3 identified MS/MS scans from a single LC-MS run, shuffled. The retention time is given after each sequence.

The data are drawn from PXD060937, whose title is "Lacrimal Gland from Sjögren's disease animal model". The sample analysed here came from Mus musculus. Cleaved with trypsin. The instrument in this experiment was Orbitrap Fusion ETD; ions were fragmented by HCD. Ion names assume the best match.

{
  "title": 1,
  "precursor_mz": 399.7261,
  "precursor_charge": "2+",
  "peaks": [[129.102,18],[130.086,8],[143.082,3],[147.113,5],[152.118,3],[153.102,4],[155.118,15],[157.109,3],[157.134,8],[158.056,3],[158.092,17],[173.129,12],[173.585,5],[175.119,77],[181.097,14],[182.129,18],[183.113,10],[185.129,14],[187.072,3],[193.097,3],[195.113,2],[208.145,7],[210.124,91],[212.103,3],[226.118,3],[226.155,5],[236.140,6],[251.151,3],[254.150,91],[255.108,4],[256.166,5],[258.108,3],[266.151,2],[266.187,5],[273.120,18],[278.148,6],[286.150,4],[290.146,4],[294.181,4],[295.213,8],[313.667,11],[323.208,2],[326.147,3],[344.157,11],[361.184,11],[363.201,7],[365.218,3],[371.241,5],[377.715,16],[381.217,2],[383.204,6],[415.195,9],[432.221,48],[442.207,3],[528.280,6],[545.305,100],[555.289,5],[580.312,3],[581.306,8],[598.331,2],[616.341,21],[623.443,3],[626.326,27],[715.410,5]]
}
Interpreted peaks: 175.119 y1 +R | 290.146 y2 +D | 361.184 y3 +A | 432.221 y4 +A | 545.305 y5 +I | 616.341 y6 +A | 715.410 y7 +V | 183.113 b2 +T(-h2o)V | 254.150 b3 +A | 157.109 y1-H2O | 158.092 y1-NH3 | 273.120 y2-NH3 | 344.157 y3-NH3 | 415.195 y4-NH3 | 528.280 y5-NH3 | 598.331 y6-H2O | 236.140 b3-H2O | 155.118 a2 | 226.155 a3 | 143.082 int AA | 157.134 int AI-CO | 185.129 int AI | 187.072 int AD | 256.166 int AIA | 258.108 int AAD
Possible identities:
  T(-h2o)VAIAADR (0.90)
Recorded at 21.2 min

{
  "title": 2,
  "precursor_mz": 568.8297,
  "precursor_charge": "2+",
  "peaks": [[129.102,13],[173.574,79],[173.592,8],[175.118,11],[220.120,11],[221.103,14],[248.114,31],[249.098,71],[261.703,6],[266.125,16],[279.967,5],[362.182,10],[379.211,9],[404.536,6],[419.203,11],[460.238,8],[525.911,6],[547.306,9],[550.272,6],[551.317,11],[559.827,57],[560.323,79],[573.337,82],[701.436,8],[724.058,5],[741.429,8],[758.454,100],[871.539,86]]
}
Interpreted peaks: 175.118 y1 +R | 573.337 y5 | 701.436 y6 +K | 758.454 y7 +G | 871.539 y8 +I | 266.125 b2 +QH | 379.211 b3 +I | 741.429 y7-NH3 | 248.114 b2-H2O | 249.098 b2-NH3 | 362.182 b3-NH3 | 419.203 b4-NH3 | 547.306 b5-NH3 | 559.827 precursor-H2O 2+ | 560.323 precursor-NH3 2+
Possible identities:
  QHIGKPSTIR (0.99)
Recorded at 11.2 min

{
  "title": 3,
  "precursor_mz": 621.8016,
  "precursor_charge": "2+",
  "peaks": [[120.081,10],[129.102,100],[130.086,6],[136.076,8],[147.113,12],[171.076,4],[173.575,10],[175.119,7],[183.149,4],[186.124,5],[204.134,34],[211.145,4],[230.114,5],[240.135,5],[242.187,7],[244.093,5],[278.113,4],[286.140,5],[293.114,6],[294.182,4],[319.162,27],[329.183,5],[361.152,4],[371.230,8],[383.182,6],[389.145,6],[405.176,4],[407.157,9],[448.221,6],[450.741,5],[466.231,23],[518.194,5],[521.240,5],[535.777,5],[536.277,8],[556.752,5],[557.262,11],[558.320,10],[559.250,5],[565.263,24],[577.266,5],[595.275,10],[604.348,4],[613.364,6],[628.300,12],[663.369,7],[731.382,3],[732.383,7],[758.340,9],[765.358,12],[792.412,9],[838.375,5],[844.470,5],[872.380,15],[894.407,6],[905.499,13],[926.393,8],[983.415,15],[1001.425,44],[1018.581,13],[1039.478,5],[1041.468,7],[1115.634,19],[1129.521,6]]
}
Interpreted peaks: 147.113 y1 +K | 204.134 y2 +G | 319.162 y3 +N(deam) | 466.231 y4 +F | 595.275 y5 +E | 758.340 y6 +Y | 872.380 y7 +N | 1001.425 y8 +E | 1129.521 y9 +K | 565.263 y9 2+ | 242.187 b2 +IK | 371.230 b3 +E | 1039.478 b8 | 129.102 y1-H2O | 130.086 y1-NH3 | 186.124 y2-H2O | 448.221 y4-H2O | 577.266 y5-H2O | 983.415 y8-H2O | 556.752 y9-NH3 2+ | 244.093 int EN | 278.113 int NY | 293.114 int YE | 389.145 int ENY-H2O | 407.157 int ENY | 120.081 F immonium | 136.076 Y immonium
Possible identities:
  IKENYEFN(deam)GK (0.99)
Recorded at 30.3 min